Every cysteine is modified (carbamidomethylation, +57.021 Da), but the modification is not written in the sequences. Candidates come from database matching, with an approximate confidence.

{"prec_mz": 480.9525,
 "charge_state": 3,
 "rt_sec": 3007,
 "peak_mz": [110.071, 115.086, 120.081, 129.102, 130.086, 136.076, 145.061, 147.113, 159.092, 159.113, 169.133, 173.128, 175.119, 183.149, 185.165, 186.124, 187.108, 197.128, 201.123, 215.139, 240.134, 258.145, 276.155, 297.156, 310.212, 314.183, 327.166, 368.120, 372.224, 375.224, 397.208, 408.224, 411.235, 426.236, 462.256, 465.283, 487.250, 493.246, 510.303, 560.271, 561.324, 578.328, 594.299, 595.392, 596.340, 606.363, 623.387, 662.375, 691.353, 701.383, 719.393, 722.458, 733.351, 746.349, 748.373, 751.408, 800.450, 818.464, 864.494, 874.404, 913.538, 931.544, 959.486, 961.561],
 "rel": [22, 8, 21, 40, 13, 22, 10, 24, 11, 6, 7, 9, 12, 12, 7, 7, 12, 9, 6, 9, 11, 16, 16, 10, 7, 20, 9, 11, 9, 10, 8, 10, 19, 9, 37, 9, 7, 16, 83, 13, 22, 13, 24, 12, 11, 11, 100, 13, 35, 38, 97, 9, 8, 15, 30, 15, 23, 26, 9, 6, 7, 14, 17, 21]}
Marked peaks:
129.102,y1-H2O
130.086,y1-NH3
147.113,y1
159.113,internal VS-CO
169.133,internal PV-CO
173.128,internal TV-CO
186.124,b2
187.108,internal VS
197.128,internal PV
201.123,internal TV
258.145,y2-H2O
276.155,y2
297.156,b3-NH3
310.212,internal PVL
314.183,b3
375.224,y3
411.235,b4
462.256,y4
510.303,b5
561.324,y5
595.392,a6
606.363,b6-NH3
623.387,b6
662.375,y6
701.383,y7-H2O
719.393,y7
722.458,b7
800.450,y8-H2O
818.464,y8
913.538,y9-H2O
931.544,y9
Putative peptide: KGQPVLVGTVSVEK
Probability: 99%
Mods: none
Formula: C64H113N17O20
Matched intensity: 62%
Bond coverage: 12 of 13
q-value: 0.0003
Neutral mass: 1439.836 Da
Residues the ladder does not order: K1-G2
Likely also present: SGAWYSYK, charge 2, m/z 481.22; its peaks: b2 145.061, y3 397.208, y4 560.271, y5 746.349, y7 874.404

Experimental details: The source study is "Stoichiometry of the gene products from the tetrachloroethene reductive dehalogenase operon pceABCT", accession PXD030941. Digestion of the proteins employed trypsin. The data come from Orbitrap Exploris 480.